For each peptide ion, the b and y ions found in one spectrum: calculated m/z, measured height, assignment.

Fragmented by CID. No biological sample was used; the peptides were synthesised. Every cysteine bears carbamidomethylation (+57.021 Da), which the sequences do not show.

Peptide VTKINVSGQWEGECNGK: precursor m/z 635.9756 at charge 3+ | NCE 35
201.123 6 b2
204.134 2 y2
304.129 1 y5²⁺
318.177 5 y3
328.211 1 b6²⁺
329.218 5 b3
332.640 2 y6²⁺
371.727 3 b7²⁺
397.161 5 y7²⁺
400.237 1 b8²⁺
442.302 6 b4
464.267 13 b9²⁺
478.208 15 y4
490.201 36 y8²⁺
554.230 2 y9²⁺
556.345 23 b5
557.306 44 b10²⁺
582.741 10 y10²⁺
607.250 19 y5
621.828 62 b11²⁺
626.257 38 y11²⁺
650.338 3 b12²⁺
655.414 28 b6
664.272 100 y6
675.791 5 y12²⁺
714.859 5 b13²⁺
732.812 7 y13²⁺
742.446 12 b7
789.354 10 y14²⁺
793.315 55 y7
794.875 20 b14²⁺
799.467 7 b8
851.896 47 b15²⁺
853.402 52 y15²⁺
880.407 2 b16²⁺
903.926 7 y16²⁺
927.526 23 b9
979.394 26 y8
1113.605 6 b10
1164.474 3 y10

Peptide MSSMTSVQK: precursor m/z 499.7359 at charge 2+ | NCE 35
147.113 2 y1
219.080 30 b2
275.171 4 y2
306.112 6 b3
374.240 8 y3
390.700 8 y7²⁺
434.216 2 y8²⁺
437.152 5 b4
461.272 19 y4
538.200 4 b5
562.320 36 y5
693.360 16 y6
724.300 1 b7
780.392 100 y7
852.359 8 b8
867.424 50 y8

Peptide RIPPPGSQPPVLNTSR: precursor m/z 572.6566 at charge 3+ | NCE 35
270.192 4 b2
309.690 3 b6²⁺
345.201 1 y6²⁺
353.206 5 b7²⁺
367.245 1 b3
417.235 14 b8²⁺
442.253 100 y8²⁺
465.761 11 b9²⁺
477.242 2 y4
506.283 2 y9²⁺
549.799 1 y10²⁺
561.351 22 b5
563.822 10 b11²⁺
590.326 2 y5
618.372 4 b6
620.364 3 b12²⁺
705.404 3 b7
723.889 2 y14²⁺
786.447 9 y7
833.463 38 b8
883.500 28 y8

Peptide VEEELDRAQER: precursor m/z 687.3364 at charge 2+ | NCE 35
229.118 9 b2
304.162 5 y2
330.183 67 y5²⁺
358.161 6 b3
387.696 6 y6²⁺
432.220 7 y3
436.211 1 b7²⁺
444.238 28 y7²⁺
471.730 5 b8²⁺
487.203 9 b4
503.257 31 y4
508.760 36 y8²⁺
535.759 2 b9²⁺
573.281 100 y9²⁺
600.288 15 b5
637.802 6 y10²⁺
659.358 67 y5
715.314 18 b6
774.385 3 y6
871.416 16 b7
887.469 5 y7
942.453 7 b8
1016.512 3 y8
1070.511 12 b9
1145.555 2 y9
1199.554 41 b10

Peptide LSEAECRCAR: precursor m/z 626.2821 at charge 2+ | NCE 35
201.123 4 b2
246.156 4 y2
330.166 3 b3
361.663 78 y5²⁺
401.203 3 b4
406.187 20 y3
426.184 3 y6²⁺
461.703 100 y7²⁺
503.708 5 b8²⁺
526.224 9 y8²⁺
530.246 4 b5
539.226 2 b9²⁺
562.288 4 y4
569.740 18 y9²⁺
722.318 7 y5
846.377 9 b7
851.361 2 y6
1006.408 5 b8
1077.445 20 b9

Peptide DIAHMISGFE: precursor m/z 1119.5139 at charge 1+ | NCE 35
437.214 15 b4
552.266 2 y5
568.255 47 b5
681.339 55 b6
683.307 4 y6
768.371 24 b7
820.366 23 y7
825.392 20 b8
891.403 14 y8
972.461 100 b9
1004.487 11 y9

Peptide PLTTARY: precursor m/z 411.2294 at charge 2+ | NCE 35
182.081 3 y1
211.144 28 b2
312.192 8 b3
320.692 11 b6²⁺
338.182 1 y2
510.267 15 y4
611.315 100 y5
640.378 3 b6
724.399 11 y6

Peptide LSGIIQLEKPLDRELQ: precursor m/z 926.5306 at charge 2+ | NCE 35
371.229 8 b4
484.313 6 b5
499.785 4 y8²⁺
545.304 30 y4
596.869 1 b11²⁺
612.372 8 b6
654.382 1 b12²⁺
660.331 9 y5
684.878 4 y11²⁺
725.456 7 b7
732.433 4 b13²⁺
741.420 20 y12²⁺
773.415 2 y6
796.954 13 b14²⁺
797.962 2 y13²⁺
826.473 14 y14²⁺
853.496 37 b15²⁺
854.498 15 b8
870.468 100 y7
982.593 9 b9
998.563 45 y8
1127.605 34 y9
1192.730 5 b11
1240.690 26 y10
1307.757 26 b12
1368.748 14 y11
1463.858 1 b13
1481.832 8 y12
1705.985 2 b15

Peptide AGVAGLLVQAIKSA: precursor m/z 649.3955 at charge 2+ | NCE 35
228.134 6 b3
299.171 8 b4
356.193 6 b5
358.719 1 y7²⁺
415.261 2 y8²⁺
469.277 47 b6
471.803 5 y9²⁺
489.303 40 y5
500.314 5 y10²⁺
535.832 14 y11²⁺
561.356 6 b12²⁺
582.361 97 b7
585.366 12 y12²⁺
604.872 100 b13²⁺
613.877 27 y13²⁺
617.362 81 y6
681.429 58 b8
716.430 84 y7
809.488 45 b9
829.514 55 y8
880.525 15 b10
942.598 12 y9
999.620 28 y10
1070.657 9 y11

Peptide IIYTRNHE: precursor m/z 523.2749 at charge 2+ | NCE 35
227.175 19 b2
285.119 3 y2
324.197 10 b5²⁺
328.659 1 y5²⁺
390.239 4 b3
399.162 5 y3
410.191 74 y6²⁺
449.748 47 b7²⁺
466.733 34 y7²⁺
491.286 31 b4
555.263 7 y4
647.388 3 b5
656.311 19 y5
761.430 7 b6
819.374 100 y6
898.489 7 b7
932.458 3 y7

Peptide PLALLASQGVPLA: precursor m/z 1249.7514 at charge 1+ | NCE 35
395.265 2 b4
508.349 3 b5
579.386 6 b6
666.419 3 b7
671.372 2 y7
794.477 9 b8
851.499 10 b9
950.567 100 b10
1039.615 1 y11
1047.620 3 b11
1160.704 20 b12